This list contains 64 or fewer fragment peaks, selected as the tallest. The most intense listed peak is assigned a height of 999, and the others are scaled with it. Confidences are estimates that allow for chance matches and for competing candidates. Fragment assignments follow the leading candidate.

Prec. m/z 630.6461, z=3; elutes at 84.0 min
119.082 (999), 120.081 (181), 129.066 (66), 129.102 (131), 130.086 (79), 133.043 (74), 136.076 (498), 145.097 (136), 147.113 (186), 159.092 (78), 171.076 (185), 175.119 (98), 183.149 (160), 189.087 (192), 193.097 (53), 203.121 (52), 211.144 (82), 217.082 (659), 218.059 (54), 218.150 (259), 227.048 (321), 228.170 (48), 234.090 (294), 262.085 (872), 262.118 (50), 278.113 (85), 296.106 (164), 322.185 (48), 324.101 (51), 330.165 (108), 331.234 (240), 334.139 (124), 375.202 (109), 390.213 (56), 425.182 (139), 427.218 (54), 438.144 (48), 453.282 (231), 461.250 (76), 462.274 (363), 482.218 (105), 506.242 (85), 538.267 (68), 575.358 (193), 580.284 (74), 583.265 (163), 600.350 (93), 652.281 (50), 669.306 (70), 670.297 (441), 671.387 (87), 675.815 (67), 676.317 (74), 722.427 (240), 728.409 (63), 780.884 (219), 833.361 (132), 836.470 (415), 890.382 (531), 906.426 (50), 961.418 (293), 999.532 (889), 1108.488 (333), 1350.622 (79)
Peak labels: y1 +R at 175.119, y2 +F at 322.185, y3 +C(cam) at 482.218, y4 +T at 583.265, y5 +S at 670.297, y6 +Y at 833.361, y7 +G at 890.382, y8 +A at 961.418, y9 +F at 1108.488, y10 +K(gg) at 1350.622, y10++ at 675.815, y12++ +PL at 780.884, b2 +TD at 217.082, b3 +L at 330.165, b4 +P at 427.218, y5-H2O at 652.281, a2 at 189.087, PLK(gg) internal at 453.282, K(gg)FA internal at 461.250, PLK(gg)F internal at 600.350, PLK(gg)FA internal at 671.387, PLK(gg)FAG internal at 728.409, imm(F) at 120.081, imm(C(cam)) at 133.043, imm(Y) at 136.076, y10++ M+1 at 676.317
Hits:
1. TDLPLK(gg)FAGYSTC(cam)FR, high, 99%
PTMs: a diglycine remnant of ubiquitin on K6 and carbamidomethylation on C13 | Elemental formula: C85H128N22O25S | Monoisotopic mass: 1888.9142 Da | Intensity explained: 40% | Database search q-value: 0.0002 | Residues the ladder does not order: T1-D2
Probable co-eluting peptide: TC(cam)YNFIMLAK, charge 2, m/z 630.81; its peaks: y1 at 147.113, y2 at 218.150, b2 at 262.085, y3 at 331.234, y4 at 462.274, y5 at 575.358, y6 at 722.427, y7 at 836.470, y8 at 999.532

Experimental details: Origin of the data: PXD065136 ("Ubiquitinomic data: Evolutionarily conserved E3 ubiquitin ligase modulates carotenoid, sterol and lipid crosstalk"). The sample material stems from Phaffia rhodozyma. Sample conditions: strain: CBS 6938; material: cells; time: 12 h culture; extract: K-ε-GG ubiquitin remnant peptide enrichment. The peptides result from digestion with trypsin. Spectra were recorded on Q Exactive HF-X using HCD fragmentation.